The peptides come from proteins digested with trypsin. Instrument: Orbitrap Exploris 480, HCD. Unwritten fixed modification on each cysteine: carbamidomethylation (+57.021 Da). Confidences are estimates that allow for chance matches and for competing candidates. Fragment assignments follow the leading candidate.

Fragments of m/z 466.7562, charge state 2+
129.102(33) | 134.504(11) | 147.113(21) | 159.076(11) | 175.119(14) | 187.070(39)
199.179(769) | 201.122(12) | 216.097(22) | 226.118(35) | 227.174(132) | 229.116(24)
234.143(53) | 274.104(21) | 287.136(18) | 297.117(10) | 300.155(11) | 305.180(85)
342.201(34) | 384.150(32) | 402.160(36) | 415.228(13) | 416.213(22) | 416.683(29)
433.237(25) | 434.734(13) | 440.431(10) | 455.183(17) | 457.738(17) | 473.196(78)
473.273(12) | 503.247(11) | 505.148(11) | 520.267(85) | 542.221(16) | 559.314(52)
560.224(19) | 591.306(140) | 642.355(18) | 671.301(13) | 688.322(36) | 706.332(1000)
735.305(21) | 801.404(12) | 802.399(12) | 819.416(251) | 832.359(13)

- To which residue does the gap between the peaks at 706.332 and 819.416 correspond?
  A gap of 113.084 fits leucine or isoleucine (L/I), residue mass 113.084.

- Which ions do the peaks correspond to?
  {"147.113": "y1 +K", "234.143": "y2 +S", "305.180": "y3 +A", "433.237": "y4 +Q", "520.267": "y5 +S", "591.306": "y6 +A", "706.332": "y7 +D", "819.416": "y8 +I", "227.174": "b2 +II", "342.201": "b3 +D", "129.102": "y1-18", "415.228": "y4-18", "416.213": "y4-17", "503.247": "y5-17", "688.322": "y7-18", "801.404": "y8-18", "199.179": "a2", "159.076": "AS internal", "187.070": "DA internal", "201.122": "ID-28 internal", "216.097": "SQ internal", "229.116": "ID internal", "274.104": "DAS internal", "300.155": "IDA internal", "402.160": "DASQ internal"}

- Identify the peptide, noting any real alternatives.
  1. IIDASQASK [confident, 99%]

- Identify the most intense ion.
  m/z 706.332 = y7; the last 7 residues (DASQASK), charge 1+.

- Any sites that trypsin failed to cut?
  Zero.

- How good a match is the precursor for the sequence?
  Theory gives m/z 466.7560; the error is then +0.4 ppm.

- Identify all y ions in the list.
  y1, y2, y3, y4, y5, y6, y7 and y8.